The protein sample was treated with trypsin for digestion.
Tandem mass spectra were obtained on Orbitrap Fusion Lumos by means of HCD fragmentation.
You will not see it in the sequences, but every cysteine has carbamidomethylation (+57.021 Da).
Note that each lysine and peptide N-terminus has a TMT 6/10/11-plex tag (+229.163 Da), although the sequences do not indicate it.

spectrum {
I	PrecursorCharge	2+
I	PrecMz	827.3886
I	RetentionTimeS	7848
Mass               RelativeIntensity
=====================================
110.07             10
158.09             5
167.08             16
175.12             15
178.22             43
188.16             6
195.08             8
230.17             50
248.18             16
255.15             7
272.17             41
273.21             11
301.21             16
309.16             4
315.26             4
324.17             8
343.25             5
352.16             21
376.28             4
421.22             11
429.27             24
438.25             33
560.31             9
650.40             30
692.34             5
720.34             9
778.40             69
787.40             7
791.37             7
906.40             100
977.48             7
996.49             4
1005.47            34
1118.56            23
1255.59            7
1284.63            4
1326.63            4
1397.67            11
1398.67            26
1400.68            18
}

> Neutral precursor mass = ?
Neutral mass: 1652.763 Da; formula: (m/z − 1.00728) × 2.

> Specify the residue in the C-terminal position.
R = arginine.

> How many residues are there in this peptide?
12 residues.

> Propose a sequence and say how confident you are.
AQMCADVLPS[+79.9663]PR
Est. probability: 99%
Alternative assignments: none in contention

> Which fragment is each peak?
175.12,y(1)+
272.17,y(2)+
301.21,b(1)+
429.27,b(2)+
560.31,b(3)+
720.34,b(4)+
791.37,b(5)+
906.40,b(6)+
1005.47,b(7)+
1118.56,b(8)+
158.09,y(1)-NH3+
255.15,y(2)-NH3+
438.25,y(4)-H3PO4+
650.40,y(6)-H3PO4+
996.49,y(9)-H3PO4+
1255.59,y(11)-H3PO4+
1284.63,b(10)-H3PO4+
273.21,a(1)+
692.34,a(4)+
977.48,a(7)+
778.40,parent-H3PO4++
230.17,whole tag

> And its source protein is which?
DNA topoisomerase 2-alpha (Top2a, Q01320), residues 1202 to 1213.

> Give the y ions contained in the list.
y1 and y2.